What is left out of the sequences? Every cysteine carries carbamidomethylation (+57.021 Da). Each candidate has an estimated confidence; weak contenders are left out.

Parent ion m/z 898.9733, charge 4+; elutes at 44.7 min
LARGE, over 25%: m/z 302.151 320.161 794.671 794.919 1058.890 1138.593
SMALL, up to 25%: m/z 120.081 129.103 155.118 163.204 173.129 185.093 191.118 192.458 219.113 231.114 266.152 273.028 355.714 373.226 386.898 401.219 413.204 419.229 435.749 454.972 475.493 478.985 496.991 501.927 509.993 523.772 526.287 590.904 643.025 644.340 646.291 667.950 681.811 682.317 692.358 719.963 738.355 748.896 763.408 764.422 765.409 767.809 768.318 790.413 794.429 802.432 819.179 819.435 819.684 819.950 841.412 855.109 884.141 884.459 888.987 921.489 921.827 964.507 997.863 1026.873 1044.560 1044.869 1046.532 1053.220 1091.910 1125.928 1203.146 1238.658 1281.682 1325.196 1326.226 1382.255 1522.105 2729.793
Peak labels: {"435.749": "y7²⁺", "763.408": "y14²⁺", "819.950": "y15²⁺ +L", "1138.593": "y21²⁺", "1281.682": "y24²⁺ +SAK", "1325.196": "y25²⁺ +S", "921.489": "y26³⁺ +L", "964.507": "y27³⁺ +E", "1058.890": "y30³⁺ +PSV", "1091.910": "y31³⁺ +V", "219.113": "b2 +AF", "320.161": "b3 +T", "419.229": "b4 +V", "302.151": "b3-H2O", "401.219": "b4-H2O", "191.118": "a2", "185.093": "int PS", "413.204": "int PSVE", "526.287": "int PSVEL", "120.081": "imm F", "921.827": "y26³⁺+i"}
Leading candidate: AFTVPSVELSSAKPSQTSHLPTSLAADRTLHSTR
Conf.: fairly high, 90%
Precursor error: -0.1 ppm | Intensity explained: 50% | Observed mass: 3591.864 Da | Order not shown by the fragments: A1-F2, P5-V7, S11-K13, P14-H19, P21-D27, R28-R34

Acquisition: The biological material was derived from Homo sapiens. Protein digestion was performed with trypsin. Method used for fragmentation: HCD.